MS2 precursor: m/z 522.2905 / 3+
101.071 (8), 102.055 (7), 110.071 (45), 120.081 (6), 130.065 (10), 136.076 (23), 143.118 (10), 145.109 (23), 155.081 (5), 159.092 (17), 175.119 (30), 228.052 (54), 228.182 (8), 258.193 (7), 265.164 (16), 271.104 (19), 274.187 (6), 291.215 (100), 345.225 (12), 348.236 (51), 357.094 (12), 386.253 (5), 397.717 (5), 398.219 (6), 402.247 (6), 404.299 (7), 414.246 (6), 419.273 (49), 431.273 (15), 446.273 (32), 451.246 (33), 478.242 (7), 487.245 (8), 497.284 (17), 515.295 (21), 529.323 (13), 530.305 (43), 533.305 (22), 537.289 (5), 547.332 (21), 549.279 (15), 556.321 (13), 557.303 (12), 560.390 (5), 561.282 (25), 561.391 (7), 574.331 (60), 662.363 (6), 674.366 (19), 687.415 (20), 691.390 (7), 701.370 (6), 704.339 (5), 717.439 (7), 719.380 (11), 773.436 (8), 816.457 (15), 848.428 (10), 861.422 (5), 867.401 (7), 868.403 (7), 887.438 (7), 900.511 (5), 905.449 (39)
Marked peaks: immonium Q at 101.071, immonium E at 102.055, whole tag at 145.109, immonium W at 159.092, b1 at 258.193, y1-NH3 at 274.187, y1 at 291.215, b2 at 345.225, y2 at 348.236, y3-NH3 at 402.247, b3-H2O at 414.246, y3 at 419.273, b4-H2O at 515.295, y4-H2O at 529.323, y4-NH3 at 530.305, b4 at 533.305, y4 at 547.332, a5 at 691.390, b5-H2O at 701.370, y6 at 717.439, b5 at 719.380, b6 at 848.428, b7-H2O at 887.438, b7 at 905.449
Candidate: [+144.1021]-LSSTWEGIQAGK[+144.1021] (high)
PTMs: an iTRAQ 4-plex tag on the N-terminus and an iTRAQ 4-plex tag on K12 | Elemental formula: C64[13C]6H113N17[15N]2O21 | Bond coverage: 10 of 11 | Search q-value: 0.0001 | Protein: Transaldolase (Taldo1, Q93092) | Position in protein: 143-154 | Protein's organism: Mus musculus | Observed mass: 1563.850 Da | Stretches of unproven order: S3-T4

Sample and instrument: Material from Mus musculus was analysed. Conditions of this sample: material: sperm; itraq mix: Cmtm4 knockout and wild type. The peptides result from digestion with trypsin. Source instrument: Q Exactive.